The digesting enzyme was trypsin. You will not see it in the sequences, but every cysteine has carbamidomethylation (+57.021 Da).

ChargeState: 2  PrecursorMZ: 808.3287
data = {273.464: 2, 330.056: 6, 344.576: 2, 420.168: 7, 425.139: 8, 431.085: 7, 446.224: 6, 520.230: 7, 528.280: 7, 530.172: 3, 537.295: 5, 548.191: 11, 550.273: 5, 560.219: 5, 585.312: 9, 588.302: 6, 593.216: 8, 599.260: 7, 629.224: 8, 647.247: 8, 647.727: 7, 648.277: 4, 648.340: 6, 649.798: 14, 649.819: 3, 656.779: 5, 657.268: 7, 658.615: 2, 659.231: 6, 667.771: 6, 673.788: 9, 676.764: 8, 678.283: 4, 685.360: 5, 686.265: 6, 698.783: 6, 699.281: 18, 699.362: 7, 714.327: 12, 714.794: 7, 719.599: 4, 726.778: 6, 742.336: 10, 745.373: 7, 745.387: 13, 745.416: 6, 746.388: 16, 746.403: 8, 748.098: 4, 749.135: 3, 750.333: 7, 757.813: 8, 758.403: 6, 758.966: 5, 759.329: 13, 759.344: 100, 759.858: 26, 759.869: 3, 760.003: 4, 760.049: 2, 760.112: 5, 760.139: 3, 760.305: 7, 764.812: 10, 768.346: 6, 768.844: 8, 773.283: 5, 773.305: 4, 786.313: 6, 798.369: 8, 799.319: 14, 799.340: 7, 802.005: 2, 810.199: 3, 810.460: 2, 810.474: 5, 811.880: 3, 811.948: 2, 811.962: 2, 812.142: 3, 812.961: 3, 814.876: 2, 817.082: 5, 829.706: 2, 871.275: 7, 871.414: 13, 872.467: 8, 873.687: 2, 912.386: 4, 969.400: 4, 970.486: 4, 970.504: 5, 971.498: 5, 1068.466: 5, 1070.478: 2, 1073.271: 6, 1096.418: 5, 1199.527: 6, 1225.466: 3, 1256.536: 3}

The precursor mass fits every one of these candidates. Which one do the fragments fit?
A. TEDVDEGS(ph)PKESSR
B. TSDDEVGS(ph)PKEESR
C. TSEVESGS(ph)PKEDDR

Selected: B, TSDDEVGS(ph)PKEESR.

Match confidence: 99%
Fragment assignments: y4 = 520.230 | y5 = 648.340 | y6 = 745.387 | y7 = 912.386 | y8 = 969.400 | y9 = 1068.466 | y10++ = 599.260 | y11++ = 656.779 | y13++ = 757.813 | b5 = 548.191 | b6 = 647.247 | b8 = 871.275 | b10 = 1096.418 | b11 = 1225.466 | y8-H3PO4 = 871.414 | y9-H3PO4 = 970.504 | y10-H3PO4++ = 550.273 | b5-H2O = 530.172 | b7-H2O = 686.265 | b8-H3PO4 = 773.305 | b12-H3PO4 = 1256.536 | prec-H3PO4++ = 759.344 | prec-H2O++ = 799.319